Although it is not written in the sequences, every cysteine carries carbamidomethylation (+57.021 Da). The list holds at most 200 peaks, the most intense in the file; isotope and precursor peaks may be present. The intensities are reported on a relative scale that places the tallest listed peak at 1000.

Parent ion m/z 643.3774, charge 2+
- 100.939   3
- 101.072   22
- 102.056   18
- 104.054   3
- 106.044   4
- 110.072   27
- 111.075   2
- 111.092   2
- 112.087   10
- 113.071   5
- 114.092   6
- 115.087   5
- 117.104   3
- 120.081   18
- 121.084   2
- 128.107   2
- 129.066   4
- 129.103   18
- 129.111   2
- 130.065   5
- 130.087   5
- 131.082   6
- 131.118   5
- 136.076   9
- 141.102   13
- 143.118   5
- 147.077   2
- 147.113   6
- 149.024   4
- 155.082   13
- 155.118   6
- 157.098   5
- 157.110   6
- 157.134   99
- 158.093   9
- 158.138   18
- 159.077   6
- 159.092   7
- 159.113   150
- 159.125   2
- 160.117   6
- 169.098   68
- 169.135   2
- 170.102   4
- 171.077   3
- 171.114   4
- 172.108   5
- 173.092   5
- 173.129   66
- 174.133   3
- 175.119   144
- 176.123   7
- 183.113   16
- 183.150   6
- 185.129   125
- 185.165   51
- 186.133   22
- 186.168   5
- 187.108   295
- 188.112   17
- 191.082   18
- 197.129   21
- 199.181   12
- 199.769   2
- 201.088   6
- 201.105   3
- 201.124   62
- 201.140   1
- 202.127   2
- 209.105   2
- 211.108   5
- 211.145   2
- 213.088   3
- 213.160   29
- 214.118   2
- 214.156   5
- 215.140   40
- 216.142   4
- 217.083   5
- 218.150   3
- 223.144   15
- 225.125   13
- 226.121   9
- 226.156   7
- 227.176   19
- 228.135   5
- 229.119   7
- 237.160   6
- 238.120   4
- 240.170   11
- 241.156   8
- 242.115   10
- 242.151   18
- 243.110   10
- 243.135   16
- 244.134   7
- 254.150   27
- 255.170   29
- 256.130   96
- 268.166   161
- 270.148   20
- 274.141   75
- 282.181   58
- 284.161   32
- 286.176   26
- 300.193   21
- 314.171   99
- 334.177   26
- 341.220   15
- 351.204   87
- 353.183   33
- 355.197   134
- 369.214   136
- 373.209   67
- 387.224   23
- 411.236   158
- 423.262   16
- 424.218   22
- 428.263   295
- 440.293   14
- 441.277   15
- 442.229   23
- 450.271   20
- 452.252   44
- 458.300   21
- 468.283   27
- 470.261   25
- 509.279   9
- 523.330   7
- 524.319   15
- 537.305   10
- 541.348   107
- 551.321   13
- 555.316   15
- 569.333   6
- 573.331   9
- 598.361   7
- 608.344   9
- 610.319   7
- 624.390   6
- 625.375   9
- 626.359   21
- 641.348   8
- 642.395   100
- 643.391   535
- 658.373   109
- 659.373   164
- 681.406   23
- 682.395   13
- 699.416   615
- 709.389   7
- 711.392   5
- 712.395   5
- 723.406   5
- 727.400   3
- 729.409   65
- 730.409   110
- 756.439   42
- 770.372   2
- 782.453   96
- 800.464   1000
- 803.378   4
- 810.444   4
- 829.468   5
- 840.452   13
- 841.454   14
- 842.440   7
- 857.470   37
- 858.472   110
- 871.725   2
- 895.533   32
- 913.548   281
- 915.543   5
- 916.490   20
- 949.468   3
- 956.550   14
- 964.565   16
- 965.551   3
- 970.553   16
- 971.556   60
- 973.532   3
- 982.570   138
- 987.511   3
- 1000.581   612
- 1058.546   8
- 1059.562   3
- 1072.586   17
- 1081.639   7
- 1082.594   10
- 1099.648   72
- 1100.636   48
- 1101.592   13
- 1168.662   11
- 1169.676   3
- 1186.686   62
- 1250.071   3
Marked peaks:
* 175.119 = y1
* 428.263 = y4
* 541.348 = y5
* 699.416 = y7
* 800.464 = y8
* 913.548 = y9
* 1000.581 = y10
* 1099.648 = y11
* 1186.686 = y12
* 187.108 = b2
* 286.176 = b3
* 373.209 = b4
* 157.110 = y1-18
* 158.093 = y1-17
* 411.236 = y4-17
* 524.319 = y5-17
* 624.390 = y6-18
* 681.406 = y7-18
* 682.395 = y7-17
* 782.453 = y8-18
* 895.533 = y9-18
* 982.570 = y10-18
* 1081.639 = y11-18
* 1168.662 = y12-18
* 169.098 = b2-18
* 268.166 = b3-18
* 355.197 = b4-18
* 468.283 = b5-18
* 569.333 = b6-18
* 727.400 = b8-18
* 159.113 = a2
* 129.103 = internal GV-28
* 131.082 = internal TG-28
* 155.082 = internal PG
* 157.098 = internal GV
* 159.077 = internal TG
* 173.129 = internal SL-28
* 183.113 = internal SL-18
* 183.150 = internal LP-28
* 197.129 = internal LT-18
* 201.124 = internal SL
* 211.145 = internal LP
* 215.140 = internal LT
* 254.150 = internal PGV
* 256.130 = internal SVS-18
* 274.141 = internal SVS
* 282.181 = internal VSL-18
* 300.193 = internal VSL
* 369.214 = internal GTLP
* 387.224 = internal SVSL
* 112.087 = imm(R-17)
* 160.117 = a2 13C
* 170.102 = b2-18 13C
* 174.133 = internal SL-28 13C
* 176.123 = y1 13C
* 188.112 = b2 13C
* 202.127 = internal SL 13C
* 216.142 = internal LT 13C
Leading candidate: VSVSLTGTLPGVR
ID confidence: 0.99
Modified residues: none
Elemental formula: C56H100N16O18
Theoretical neutral mass: 1284.7402 Da
Error: +0.1 ppm
Share of listed intensity explained: 64%
Protein match: NADH dehydrogenase (ndh, A0ABY3YU93)
Location: 67-79
Organism: Streptomyces rimosus
Neutral mass: 1284.740 Da
Residues the ladder does not order: G7-T8, P10-V12

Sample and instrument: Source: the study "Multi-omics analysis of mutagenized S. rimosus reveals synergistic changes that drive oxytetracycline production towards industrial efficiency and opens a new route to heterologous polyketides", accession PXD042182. Organism: Streptomyces rimosus subsp. rimosus. Sample conditions: material: cells. Digestion was done with trypsin. The peptides were measured on Q Exactive HF. Fragments with a clear isotope pattern were recalculated as singly charged ions.